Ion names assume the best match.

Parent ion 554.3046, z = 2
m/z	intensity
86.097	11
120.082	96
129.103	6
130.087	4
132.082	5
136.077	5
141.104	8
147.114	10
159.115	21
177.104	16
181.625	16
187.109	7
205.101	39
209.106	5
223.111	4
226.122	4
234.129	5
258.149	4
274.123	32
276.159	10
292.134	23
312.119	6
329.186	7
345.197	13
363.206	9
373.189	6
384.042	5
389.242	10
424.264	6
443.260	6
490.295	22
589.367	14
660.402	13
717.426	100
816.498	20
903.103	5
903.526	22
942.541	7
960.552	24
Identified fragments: 147.114 = y1+ +K, 276.159 = y2+ +E, 389.242 = y3+ +L, 490.295 = y4+ +T, 589.367 = y5+ +V, 660.402 = y6+ +A, 717.426 = y7+ +G, 816.498 = y8+ +V, 903.526 = y9+ +S, 960.552 = y10+ +G, 205.101 = b2+ +FG, 292.134 = b3+ +S, 129.103 = y1-H2O+, 130.087 = y1-NH3+, 258.149 = y2-H2O+, 443.260 = y9-H2O++, 942.541 = y10-H2O+, 274.123 = b3-H2O+, 373.189 = b4-H2O+, 177.104 = a2+, 159.115 = int SV-CO, 187.109 = int SV, 329.186 = int GAVT, 86.097 = Imm-L/I, 120.082 = Imm-F
Peptide: FGSVGAVTLEK, 99%
Modifications: none
Formula: C50H82N12O16
Monoisotopic mass: 1106.5972 Da
Error: -2.3 ppm
Share of listed intensity explained: 85%
Cleavages seen: 10 of 10
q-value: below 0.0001
Neutral mass: 1106.595 Da

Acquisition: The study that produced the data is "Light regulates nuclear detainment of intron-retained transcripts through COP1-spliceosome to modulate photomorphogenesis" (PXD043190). The biological source of the sample is Arabidopsis thaliana. Sample conditions: genotype: DCS1 overexpression (YFP tag); treatment: immunoprecipitation bait DCS1 (YFP tag). Enzyme: trypsin. The peptide ions were fragmented by HCD; the mass spectrometer was Orbitrap Fusion.